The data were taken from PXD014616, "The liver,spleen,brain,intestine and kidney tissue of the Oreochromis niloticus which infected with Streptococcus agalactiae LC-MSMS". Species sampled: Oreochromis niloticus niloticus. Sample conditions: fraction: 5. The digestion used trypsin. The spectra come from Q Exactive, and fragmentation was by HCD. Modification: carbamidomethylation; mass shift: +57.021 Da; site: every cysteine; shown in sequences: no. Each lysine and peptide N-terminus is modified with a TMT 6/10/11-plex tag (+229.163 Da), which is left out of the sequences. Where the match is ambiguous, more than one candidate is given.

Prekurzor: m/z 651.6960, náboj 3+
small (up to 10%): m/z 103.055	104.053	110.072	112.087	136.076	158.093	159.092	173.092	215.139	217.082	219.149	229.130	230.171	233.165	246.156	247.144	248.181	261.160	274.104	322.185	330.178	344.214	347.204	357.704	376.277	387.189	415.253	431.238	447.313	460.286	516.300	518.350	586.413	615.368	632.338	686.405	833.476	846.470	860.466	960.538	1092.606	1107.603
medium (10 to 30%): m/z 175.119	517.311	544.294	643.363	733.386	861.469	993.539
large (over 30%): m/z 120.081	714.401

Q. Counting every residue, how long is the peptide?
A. The peptide has 16 residues.

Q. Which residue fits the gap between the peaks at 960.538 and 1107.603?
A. The gap amounts to 147.065; the matching residue is phenylalanine (F) at residue mass 147.068.

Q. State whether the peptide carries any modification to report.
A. Modifications to report: none.

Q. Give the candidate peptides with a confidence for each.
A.
#1 NAEVAFVFITDGITAR, probability 0.99

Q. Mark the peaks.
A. y1 (175.119) | y2 (246.156) | y3 (347.204) | y4 (460.286) | y5 (517.311) | y6 (632.338) | y7 (733.386) | y8 (846.470) | y9 (993.539) | y10 (1092.606) | b1 (344.214) | b2 (415.253) | b3 (544.294) | b4 (643.363) | b5 (714.401) | b6 (861.469) | b7 (960.538) | b8 (1107.603) | y1-17 (158.093) | y2-17 (229.130) | y3-17 (330.178) | a3 (516.300) | a4 (615.368) | a5 (686.405) | a6 (833.476) | int(TA) (173.092) | int(IT) (215.139) | int(TD) (217.082) | int(FV-28) (219.149) | int(FI-28) (233.165) | int(FV) (247.144) | int(FI) (261.160) | int(TDG) (274.104) | int(ITDG) (387.189) | imm R-17 (112.087) | imm F (120.081) | cleaved tag (230.171)

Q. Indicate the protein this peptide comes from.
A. Collagen alpha-2(VI) chain (COL6A2, A0A669DD31), residues 962 to 977.

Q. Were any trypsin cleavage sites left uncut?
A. There are none.